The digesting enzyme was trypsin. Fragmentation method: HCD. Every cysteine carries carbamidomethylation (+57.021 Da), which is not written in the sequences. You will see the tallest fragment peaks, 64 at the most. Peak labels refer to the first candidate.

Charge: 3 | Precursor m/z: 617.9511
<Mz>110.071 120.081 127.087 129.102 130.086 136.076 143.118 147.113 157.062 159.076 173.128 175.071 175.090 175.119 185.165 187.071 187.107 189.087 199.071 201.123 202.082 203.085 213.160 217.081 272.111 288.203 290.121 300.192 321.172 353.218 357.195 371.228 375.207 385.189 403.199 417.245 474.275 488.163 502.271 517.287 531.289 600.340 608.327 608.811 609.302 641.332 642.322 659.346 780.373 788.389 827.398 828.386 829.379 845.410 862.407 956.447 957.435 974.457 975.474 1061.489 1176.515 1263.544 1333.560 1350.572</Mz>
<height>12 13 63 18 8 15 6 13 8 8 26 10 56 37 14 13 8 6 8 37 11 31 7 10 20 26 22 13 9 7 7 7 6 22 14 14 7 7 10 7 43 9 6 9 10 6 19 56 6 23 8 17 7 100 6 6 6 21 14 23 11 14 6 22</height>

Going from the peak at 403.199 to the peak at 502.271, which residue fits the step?
The residue matching the gap of 99.072 is valine (V), residue mass 99.068.

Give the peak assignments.
internal SS-H2O at 157.06, internal EG-CO at 159.08, internal SL-CO at 173.13, internal SS at 175.07, a2 at 175.09, y1 at 175.12, internal LV-CO at 185.17, internal EG at 187.07, internal VS at 187.11, internal SE-CO at 189.09, internal SE-H2O at 199.07, internal SL at 201.12, b2 at 203.09, internal LV at 213.16, internal SE at 217.08, y2 at 288.20, internal SLV at 300.19, y5-H2O^2 at 321.17, a4 at 375.21, b4-H2O at 385.19, b4 at 403.20, y3 at 417.25, a5 at 474.28, b5 at 502.27, y4 at 531.29, y5-H2O at 641.33, y5-NH3 at 642.32, y5 at 659.35, y6 at 788.39, y7-H2O at 827.40, y7-NH3 at 828.39, y7 at 845.41, y8-H2O at 956.45, y8-NH3 at 957.44, y8 at 974.46, y9 at 1061.49, y10 at 1176.52, y11 at 1263.54, y12-NH3 at 1333.56, y12 at 1350.57

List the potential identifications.
AMSLVSSDSEGEQNELR 99%

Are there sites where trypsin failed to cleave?
Zero missed sites.

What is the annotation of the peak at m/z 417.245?
The peak at m/z 417.245 is assigned to y3, which represents the last 3 residues (ELR), charge 1+.

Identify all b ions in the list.
b2, b4 and b5.